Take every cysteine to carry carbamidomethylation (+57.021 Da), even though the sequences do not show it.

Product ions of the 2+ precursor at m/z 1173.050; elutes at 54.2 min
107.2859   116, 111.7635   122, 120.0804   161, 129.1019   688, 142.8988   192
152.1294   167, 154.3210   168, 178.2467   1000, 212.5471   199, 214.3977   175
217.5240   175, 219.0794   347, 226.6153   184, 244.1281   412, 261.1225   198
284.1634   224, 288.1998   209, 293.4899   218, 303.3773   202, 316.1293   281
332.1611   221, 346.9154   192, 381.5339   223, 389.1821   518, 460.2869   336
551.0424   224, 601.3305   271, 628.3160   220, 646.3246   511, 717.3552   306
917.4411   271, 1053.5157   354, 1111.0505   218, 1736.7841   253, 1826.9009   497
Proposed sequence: SMADKLAAEIM[Oxidation]DAFNNQGGAFK, about even
Marked peaks: 120.0804 [imm(F)]; 129.1019 [y1-H2O]; 219.0794 [b2]; 628.3160 [b6-H2O]; 646.3246 [b6]; 717.3552 [b7]; 917.4411 [b9]; 1053.5157 [y10]

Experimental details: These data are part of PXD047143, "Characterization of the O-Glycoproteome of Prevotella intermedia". Organism: Prevotella intermedia ATCC 25611 = DSM 20706. Recorded for this sample: strain: ATCC 25611. Digested with trypsin. Which instrument? Orbitrap Fusion Lumos.